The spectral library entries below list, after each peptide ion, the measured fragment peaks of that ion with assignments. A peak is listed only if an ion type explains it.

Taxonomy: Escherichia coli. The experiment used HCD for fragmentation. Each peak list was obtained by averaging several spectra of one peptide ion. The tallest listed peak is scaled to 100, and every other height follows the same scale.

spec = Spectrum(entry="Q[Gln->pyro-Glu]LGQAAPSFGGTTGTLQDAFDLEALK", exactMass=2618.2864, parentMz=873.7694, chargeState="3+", x=[101.071, 120.081, 129.102, 130.086, 147.113, 157.097, 167.081, 185.092, 186.087, 197.128, 225.123, 254.150, 257.124, 260.197, 299.171, 314.149, 331.233, 332.160, 368.193, 382.208, 389.181, 410.203, 429.199, 446.202, 453.242, 460.276, 463.230, 464.213, 481.240, 535.253, 547.250, 552.278, 566.287, 573.360, 688.391, 835.455, 883.431, 906.496, 1021.519, 1025.513, 1034.516, 1070.025, 1131.566, 1132.553, 1149.578, 1262.661, 1363.702, 1420.728], rel=[5, 15, 5, 6, 13, 3, 3, 4, 35, 5, 6, 4, 4, 7, 24, 3, 12, 3, 3, 9, 3, 65, 3, 3, 5, 9, 4, 8, 100, 2, 4, 18, 3, 11, 8, 10, 2, 13, 18, 6, 10, 2, 2, 8, 15, 8, 3, 7], ann=["immonium Q", "immonium F", "y1-H2O", "y1-NH3", "y1", "PS-CO internal", "PS-H2O internal", "PS internal", "GQ internal", "a2", "b2", "a3", "GQA internal", "y2", "LGQ internal", "PSF-H2O internal", "y3", "PSF internal", "QAAP internal", "a4", "PSFG internal", "b4", "DLEA internal", "PSFGG internal", "a5", "y4", "b5-H2O", "b5-NH3", "b5", "b6-NH3", "PSFGGT internal", "b6", "y10-H2O++", "y5", "y6", "y7", "b9", "y8", "y9", "y20-H2O++", "y20++", "y21++", "y10-H2O", "y10-NH3", "y10", "y11", "y12", "y13"])
Assignment confidence: firm

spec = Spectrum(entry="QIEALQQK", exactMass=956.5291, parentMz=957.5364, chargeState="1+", x=[86.097, 101.071, 102.055, 129.102, 147.112, 201.087, 214.155, 242.149, 257.124, 257.161, 275.171, 313.187, 371.191, 385.218, 403.229, 424.218, 425.202, 442.228, 516.313, 538.286, 555.313, 587.351, 683.365, 716.391, 939.518, 940.503], rel=[40, 53, 11, 21, 15, 38, 31, 64, 22, 19, 40, 17, 38, 58, 57, 43, 100, 86, 49, 27, 34, 45, 12, 19, 25, 70], ann=["immonium L/I", "a1", "immonium E", "y1-H2O", "y1", "EA internal", "a2", "b2", "QQ internal", "y2-H2O", "y2", "ALQ internal", "b3", "y3-H2O", "y3", "b4-H2O", "b4-NH3", "b4", "y4", "b5-NH3", "b5", "y5", "b6", "y6", "p-H2O", "p-NH3"])
Assignment confidence: firm

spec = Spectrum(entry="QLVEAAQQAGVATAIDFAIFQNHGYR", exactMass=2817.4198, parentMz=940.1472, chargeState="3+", x=[214.155, 225.123, 226.118, 242.150, 244.130, 315.140, 324.193, 341.219, 371.193, 395.204, 453.236, 470.256, 524.277, 541.297, 774.366, 775.357, 921.436, 1034.514, 1105.557, 1252.624, 1367.654, 1368.666, 1434.777, 1480.725, 1551.751, 1652.817, 1723.851], rel=[63, 38, 51, 66, 90, 28, 41, 65, 30, 29, 30, 37, 33, 68, 46, 31, 90, 59, 47, 65, 82, 100, 62, 40, 39, 34, 45], ann=["a2", "b2-NH3", "ATA-H2O internal", "b2", "ATA internal", "y5-NH3++", "b3-NH3", "b3", "VEAA internal", "y3", "b4-NH3", "b4", "b5-NH3", "b5", "y6", "y6 13C", "y7", "y8", "y9", "y10", "y11", "y11 13C", "b15-NH3", "y12", "y13", "y14", "y15"])
Assignment confidence: firm

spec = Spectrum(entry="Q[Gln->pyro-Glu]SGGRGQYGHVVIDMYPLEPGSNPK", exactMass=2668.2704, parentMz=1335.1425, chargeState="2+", x=[183.150, 211.144, 226.155, 227.103, 229.118, 244.166, 341.183, 358.207, 428.215, 445.241, 581.305, 582.291, 599.315, 654.295, 710.349, 719.347, 728.357, 784.867, 817.357, 866.392, 874.380, 920.484, 921.472, 938.497, 971.458, 1011.436, 1035.989, 1082.512, 1101.563, 1110.512, 1181.582, 1209.573, 1213.571, 1232.602, 1294.656, 1322.663, 1326.142, 1347.625, 1437.688, 1460.703, 1559.774, 1568.729, 1703.794, 1731.799, 1795.908, 1913.928, 1941.919, 2042.975, 2070.970], rel=[2, 4, 4, 10, 2, 11, 5, 7, 5, 3, 6, 10, 100, 3, 6, 4, 10, 5, 4, 7, 5, 5, 4, 41, 3, 7, 11, 6, 10, 12, 5, 13, 12, 20, 5, 15, 17, 8, 41, 6, 5, 9, 12, 34, 3, 5, 9, 6, 46], ann=["PL-CO internal", "PL internal", "y2-H2O", "EP internal", "ID internal", "y2", "y3-NH3", "y3", "y4-NH3", "y4", "y6-H2O", "y6-NH3", "y6", "b7", "y7-H2O", "b14++", "y7", "b15++", "b8", "b16++", "b9", "y9-H2O", "y9-NH3", "y9", "b18++", "b10", "b19++", "a11", "y10", "b11", "a12", "b12", "b23++", "y11", "a13", "b13", "p-H2O++", "y12", "b14", "y13", "y14", "b15", "a16", "b16", "y16", "a18", "b18", "a19", "b19"])
Assignment confidence: firm